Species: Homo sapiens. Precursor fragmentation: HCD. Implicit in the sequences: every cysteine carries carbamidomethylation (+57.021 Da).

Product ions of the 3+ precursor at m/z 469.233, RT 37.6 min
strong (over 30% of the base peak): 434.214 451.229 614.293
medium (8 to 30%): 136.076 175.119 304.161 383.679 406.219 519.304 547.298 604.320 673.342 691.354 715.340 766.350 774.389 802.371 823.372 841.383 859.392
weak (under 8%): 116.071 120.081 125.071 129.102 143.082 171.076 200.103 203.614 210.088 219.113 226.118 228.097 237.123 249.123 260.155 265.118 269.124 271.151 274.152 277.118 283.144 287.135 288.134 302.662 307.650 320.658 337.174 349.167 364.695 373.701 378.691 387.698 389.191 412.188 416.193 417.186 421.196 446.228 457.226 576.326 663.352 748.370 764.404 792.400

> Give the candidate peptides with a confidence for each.
RGGYIGSTYFER (confidence 99%)

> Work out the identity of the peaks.
120.081 = imm F | 136.076 = imm Y | 175.119 = y1 | 226.118 = y3(2+) | 237.123 = int TY-28 | 249.123 = int FE-28 | 265.118 = int TY | 271.151 = b3 | 274.152 = b5(2+) | 277.118 = int FE | 287.135 = y2-17 | 302.662 = b6(2+) | 304.161 = y2 | 307.650 = y4(2+) | 337.174 = b7-18(2+) | 349.167 = y5-18(2+) | 387.698 = b8-18(2+) | 406.219 = a4 | 412.188 = int TYF | 417.186 = b4-17 | 421.196 = y7-18(2+) | 434.214 = b4 | 451.229 = y3 | 519.304 = a5 | 547.298 = b5 | 576.326 = a6 | 604.320 = b6 | 614.293 = y4 | 663.352 = a7 | 673.342 = b7-18 | 691.354 = b7 | 715.340 = y5 | 764.404 = a8 | 774.389 = b8-18 | 792.400 = b8 | 802.371 = y6 | 841.383 = y7-18 | 859.392 = y7

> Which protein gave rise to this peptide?
NEDD8-conjugating enzyme Ubc12 (UBE2M, P61081), residues 169 to 180.